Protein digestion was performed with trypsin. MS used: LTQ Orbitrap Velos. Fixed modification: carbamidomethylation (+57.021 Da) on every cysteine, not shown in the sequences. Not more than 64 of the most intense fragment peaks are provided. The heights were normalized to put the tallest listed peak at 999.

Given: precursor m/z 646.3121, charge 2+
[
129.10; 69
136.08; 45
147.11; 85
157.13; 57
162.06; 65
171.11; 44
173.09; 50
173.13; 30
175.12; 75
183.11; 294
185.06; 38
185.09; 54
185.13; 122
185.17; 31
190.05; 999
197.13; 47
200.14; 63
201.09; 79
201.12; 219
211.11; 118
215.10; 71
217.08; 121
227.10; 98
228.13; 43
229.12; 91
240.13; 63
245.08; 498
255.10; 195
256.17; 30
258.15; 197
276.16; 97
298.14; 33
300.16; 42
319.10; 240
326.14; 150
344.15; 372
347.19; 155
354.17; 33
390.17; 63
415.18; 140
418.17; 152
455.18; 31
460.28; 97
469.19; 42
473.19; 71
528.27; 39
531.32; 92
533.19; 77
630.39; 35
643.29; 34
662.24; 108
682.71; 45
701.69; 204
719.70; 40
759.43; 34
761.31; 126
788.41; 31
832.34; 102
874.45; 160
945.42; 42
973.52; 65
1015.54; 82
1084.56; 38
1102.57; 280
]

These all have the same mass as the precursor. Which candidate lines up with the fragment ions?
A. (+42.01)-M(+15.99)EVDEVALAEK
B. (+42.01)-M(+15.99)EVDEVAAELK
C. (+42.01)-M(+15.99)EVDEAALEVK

(+42.01)-M(+15.99)EVDEVALAEK, option A. Looking at matched b and y ions, we get 18 for A, 15 for B and 11 for C.

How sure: secure, 99%
Assigned peaks:
- 190.05: b1
- 245.08: int DE
- 344.15: int EVD
- 1102.57: y10
- 319.10: b2
- 201.12: int EV-CO
- 258.15: y2-H2O
- 255.10: b2-CH4SO
- 874.45: y8
- 347.19: y3
- 418.17: b3
- 326.14: int EVD-H2O
- 415.18: int DEVA
- 761.31: b6
- 185.13: int AL
- 217.08: int DE-CO
- 211.11: int EV-H2O
- 662.24: b5
- 832.34: b7
- 276.16: y2
- 460.28: y4
- 531.32: y5
- 229.12: int EV
- 147.11: y1
- 201.09: int AE
- 533.19: b4
- 215.10: int VD
- 473.19: int EVDE
- 129.10: y1-H2O
- 162.06: a1
- 973.52: y9
- 390.17: a3
- 157.13: int AL-CO
- 173.09: int AE-CO
- 171.11: int VA
- 945.42: b8
- 469.19: b4-CH4SO
- 300.16: int EVA
- 1084.56: y10-H2O
- 630.39: y6
- 759.43: y7
- 354.17: b3-CH4SO
- 256.17: int ALA